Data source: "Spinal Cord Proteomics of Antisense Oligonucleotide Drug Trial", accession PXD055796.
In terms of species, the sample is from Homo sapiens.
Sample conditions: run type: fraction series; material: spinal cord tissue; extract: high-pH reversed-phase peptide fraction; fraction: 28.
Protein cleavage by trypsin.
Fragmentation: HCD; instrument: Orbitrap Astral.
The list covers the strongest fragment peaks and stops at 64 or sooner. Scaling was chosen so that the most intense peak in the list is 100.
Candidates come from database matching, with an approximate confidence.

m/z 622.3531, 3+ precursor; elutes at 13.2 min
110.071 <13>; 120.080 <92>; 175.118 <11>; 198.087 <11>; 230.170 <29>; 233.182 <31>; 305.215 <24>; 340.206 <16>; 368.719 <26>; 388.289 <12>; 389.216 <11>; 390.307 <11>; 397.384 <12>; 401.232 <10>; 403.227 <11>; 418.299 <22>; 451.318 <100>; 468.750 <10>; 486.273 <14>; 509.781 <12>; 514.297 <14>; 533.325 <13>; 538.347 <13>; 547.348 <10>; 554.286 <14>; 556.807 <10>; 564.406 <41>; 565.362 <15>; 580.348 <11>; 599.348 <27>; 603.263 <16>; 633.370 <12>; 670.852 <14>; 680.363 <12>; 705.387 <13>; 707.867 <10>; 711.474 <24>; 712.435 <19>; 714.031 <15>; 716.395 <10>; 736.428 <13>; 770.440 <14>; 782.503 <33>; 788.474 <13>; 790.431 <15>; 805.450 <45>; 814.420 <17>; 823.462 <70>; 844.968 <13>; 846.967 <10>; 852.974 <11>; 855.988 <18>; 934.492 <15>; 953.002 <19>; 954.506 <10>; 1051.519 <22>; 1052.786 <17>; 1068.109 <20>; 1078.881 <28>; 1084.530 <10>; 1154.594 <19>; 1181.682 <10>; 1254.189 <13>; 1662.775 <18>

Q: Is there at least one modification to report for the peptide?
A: Yes, it has a TMTpro tag on the N-terminus and a TMTpro tag on K11.

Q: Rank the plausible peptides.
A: (+304.21)-LFNGSMEAFIK(+304.21)
Confidence: 99%

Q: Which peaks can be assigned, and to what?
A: imm. F = 120.080, intact tag = 305.215, a1 = 390.307, b1 = 418.299, y1 = 451.318, b2-H2O = 547.348, y7-NH3²⁺ = 556.807, y2 = 564.406, b2 = 565.362, y3 = 711.474, b4 = 736.428, y4 = 782.503, b5-H2O = 805.450, b5 = 823.462, b6 = 954.506, b8 = 1154.594

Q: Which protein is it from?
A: SLIT-ROBO Rho GTPase-activating protein 3 (SRGAP3, O43295), residues 503 to 513.

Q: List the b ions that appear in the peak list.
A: b1, b2, b4, b5, b6 and b8.